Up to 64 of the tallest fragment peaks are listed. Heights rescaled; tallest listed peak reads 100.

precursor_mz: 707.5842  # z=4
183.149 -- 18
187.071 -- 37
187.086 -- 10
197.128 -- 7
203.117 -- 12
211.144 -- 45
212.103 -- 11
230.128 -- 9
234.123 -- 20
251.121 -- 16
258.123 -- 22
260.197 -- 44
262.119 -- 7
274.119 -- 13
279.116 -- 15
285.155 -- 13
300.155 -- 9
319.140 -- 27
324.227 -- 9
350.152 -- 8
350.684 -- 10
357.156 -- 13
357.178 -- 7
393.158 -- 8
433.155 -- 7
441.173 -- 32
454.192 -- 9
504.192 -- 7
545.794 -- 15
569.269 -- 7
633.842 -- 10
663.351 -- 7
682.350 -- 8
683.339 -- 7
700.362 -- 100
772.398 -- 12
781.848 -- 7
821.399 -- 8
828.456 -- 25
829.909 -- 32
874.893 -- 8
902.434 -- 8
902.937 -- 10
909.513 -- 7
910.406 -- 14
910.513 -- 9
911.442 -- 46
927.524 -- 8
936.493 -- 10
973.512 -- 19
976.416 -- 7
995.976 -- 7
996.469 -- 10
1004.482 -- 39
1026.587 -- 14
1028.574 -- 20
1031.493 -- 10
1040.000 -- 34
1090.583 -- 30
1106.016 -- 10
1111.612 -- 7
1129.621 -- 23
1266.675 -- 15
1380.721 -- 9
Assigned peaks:
mz,ion
260.20,y2
700.36,y7
350.68,y7^2
828.46,y8
927.52,y9
1028.57,y10
1129.62,y11
1266.68,y12
633.84,y12^2
1380.72,y13
772.40,y14^2
829.91,y15^2
911.44,y16^2
1004.48,y17^2
1040.00,y18^2
187.07,b2
300.16,b3
357.18,b4
682.35,y7-H2O
683.34,y7-NH3
909.51,y9-H2O
1111.61,y11-H2O
821.40,y15-NH3^2
902.43,y16-H2O^2
995.98,y17-NH3^2
1031.49,y18-NH3^2
454.19,b5-NH3
212.10,internal-PGG
230.13,internal-AW-CO
234.12,internal-NF-CO
251.12,internal-FM-CO
258.12,internal-AW
262.12,internal-NF
279.12,internal-FM
285.16,internal-IGN
319.14,internal-GNF
350.15,internal-WY
393.16,internal-NFM
441.17,internal-PGGND
902.94,y16-H2O^2 isotope
996.47,y17-NH3^2 isotope
Leading candidate: GEIGNFMAWYDYNHTTVKPGGNDIK
Confidence: 99%
Modified residues: none
Calculated mass: 2826.3072 Da
Share of listed intensity explained: 72%
Cleavages seen: 16 of 24
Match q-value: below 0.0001
Species: Chlorobaculum tepidum
Measured neutral mass: 2826.308 Da
Residues whose order the peaks leave open: G1-E2, N5-M7, P19-D23, I24-K25

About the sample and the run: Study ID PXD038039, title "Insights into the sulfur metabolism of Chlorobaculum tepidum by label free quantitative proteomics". This sample is of Chlorobaculum tepidum TLS origin. Conditions of this sample: material: whole cell lysate; time: 20 hours post incubation. Digestion enzyme: trypsin. These are HCD spectra.